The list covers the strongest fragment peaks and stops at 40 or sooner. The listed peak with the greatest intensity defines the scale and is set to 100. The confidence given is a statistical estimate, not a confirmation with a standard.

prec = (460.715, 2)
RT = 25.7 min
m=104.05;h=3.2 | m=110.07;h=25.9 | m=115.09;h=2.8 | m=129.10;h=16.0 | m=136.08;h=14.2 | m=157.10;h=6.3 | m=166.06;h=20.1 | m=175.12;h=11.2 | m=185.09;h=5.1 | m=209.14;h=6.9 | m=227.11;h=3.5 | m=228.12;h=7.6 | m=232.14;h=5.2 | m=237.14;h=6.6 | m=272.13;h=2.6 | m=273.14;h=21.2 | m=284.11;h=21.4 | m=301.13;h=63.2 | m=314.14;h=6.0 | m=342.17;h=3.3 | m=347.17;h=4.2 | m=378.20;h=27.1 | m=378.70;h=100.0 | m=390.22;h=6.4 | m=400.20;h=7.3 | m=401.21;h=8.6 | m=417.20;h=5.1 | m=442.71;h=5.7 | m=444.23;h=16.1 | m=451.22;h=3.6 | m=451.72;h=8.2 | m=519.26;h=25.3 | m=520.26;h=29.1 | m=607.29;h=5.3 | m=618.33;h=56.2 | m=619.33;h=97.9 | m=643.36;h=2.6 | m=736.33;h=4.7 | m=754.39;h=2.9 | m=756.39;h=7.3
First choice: SPEYPN(deam)GR
ID confidence: fairly confident, 90%
Molecular formula: C39H57N11O15
Theoretical neutral mass: 919.4036 Da
Backbone bonds with an ion: 7 of 7
Peak annotations:
444.23  y4+
136.08  Y immonium
175.12  y1+
157.10  a2+
314.14  b3+
607.29  y5+
232.14  y2+
417.20  y7++
185.09  b2+
736.33  y6+
347.17  y3+

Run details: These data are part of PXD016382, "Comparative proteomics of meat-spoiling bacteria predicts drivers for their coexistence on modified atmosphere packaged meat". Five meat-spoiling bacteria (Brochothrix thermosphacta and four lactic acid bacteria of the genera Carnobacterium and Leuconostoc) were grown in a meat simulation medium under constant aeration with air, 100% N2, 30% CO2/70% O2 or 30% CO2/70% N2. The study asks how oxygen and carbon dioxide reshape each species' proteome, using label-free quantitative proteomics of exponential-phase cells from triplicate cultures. Experimental condition: material: bacterial cells; medium: meat simulation medium; time: exponential growth phase. Digested with trypsin. Acquisition: HCD on Q Exactive HF-X.